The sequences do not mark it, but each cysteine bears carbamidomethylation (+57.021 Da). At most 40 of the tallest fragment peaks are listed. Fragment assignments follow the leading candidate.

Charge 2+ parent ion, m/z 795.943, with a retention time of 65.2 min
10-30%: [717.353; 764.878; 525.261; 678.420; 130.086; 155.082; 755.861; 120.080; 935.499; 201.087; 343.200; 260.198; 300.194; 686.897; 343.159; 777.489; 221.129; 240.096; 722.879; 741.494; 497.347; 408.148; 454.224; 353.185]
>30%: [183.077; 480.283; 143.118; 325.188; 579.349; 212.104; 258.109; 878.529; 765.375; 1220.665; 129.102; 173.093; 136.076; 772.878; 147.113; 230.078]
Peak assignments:
147.113 → y1 +K
260.198 → y2 +L
480.283 → y4 +GY
579.349 → y5 +V
678.420 → y6 +V
777.489 → y7 +V
878.529 → y8 +T
201.087 → b2 +EA
258.109 → b3 +G
129.102 → y1-H2O
130.086 → y1-NH3
686.897 → y13-H2O 2+
183.077 → b2-H2O
240.096 → b3-H2O
353.185 → b4-H2O
173.093 → a2
230.078 → int(ND)
300.194 → int(TVV)
343.159 → int(IND)
136.076 → imm(Y)
Suggested sequence: EAGINDITVVVGYLK (99%)
Theoretical neutral mass: 1589.8665 Da
Explained intensity: 54%
Bond coverage: 9 of 14
From protein: Cholinephosphate cytidylyltransferase/choline kinase (TPE_0059, S5ZJ69)
Residues: 126-140
Neutral mass: 1589.871 Da

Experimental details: Conditions of this sample: organism: Treponema pedis; material: cell pellet. The protein sample was treated with trypsin for digestion. Analysis was carried out on Q Exactive.